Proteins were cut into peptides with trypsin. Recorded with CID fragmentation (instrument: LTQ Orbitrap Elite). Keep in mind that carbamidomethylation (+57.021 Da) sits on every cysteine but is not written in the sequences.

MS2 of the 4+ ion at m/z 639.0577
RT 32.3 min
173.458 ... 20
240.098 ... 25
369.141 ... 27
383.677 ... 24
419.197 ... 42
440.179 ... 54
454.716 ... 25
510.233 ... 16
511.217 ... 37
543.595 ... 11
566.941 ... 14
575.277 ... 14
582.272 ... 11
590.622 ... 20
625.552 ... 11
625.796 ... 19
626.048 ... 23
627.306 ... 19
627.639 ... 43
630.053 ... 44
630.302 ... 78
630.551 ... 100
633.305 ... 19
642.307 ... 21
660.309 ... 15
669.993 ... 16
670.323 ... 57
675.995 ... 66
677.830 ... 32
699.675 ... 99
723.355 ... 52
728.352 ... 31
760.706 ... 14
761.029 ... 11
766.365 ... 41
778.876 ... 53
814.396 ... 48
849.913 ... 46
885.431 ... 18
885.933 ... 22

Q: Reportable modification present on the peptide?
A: No, none to report.

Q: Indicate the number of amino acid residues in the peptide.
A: Number of residues: 25.

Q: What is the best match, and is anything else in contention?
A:
1. QQEAAQQAAATTASEHSREPSAAGR	firm

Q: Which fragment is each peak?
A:
mz,ion
240.098,b2-NH3
369.141,b3-NH3
440.179,b4-NH3
510.233,b5-H2O
511.217,b5-NH3
566.941,y17³⁺
590.622,y18³⁺
633.305,y19³⁺
642.307,y12²⁺
670.323,y7-NH3
675.995,y20³⁺
677.830,y13²⁺
699.675,y21³⁺
723.355,y22³⁺
728.352,y14²⁺
766.365,y23³⁺
778.876,y15²⁺
814.396,y16²⁺
849.913,y17²⁺
885.431,y18²⁺
885.933,y18²⁺+i

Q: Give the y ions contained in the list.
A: y12, y13, y14, y15, y16, y17, y18, y19, y20, y21, y22 and y23.

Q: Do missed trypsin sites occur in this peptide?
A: Yes; the enzyme missed 1, after R18.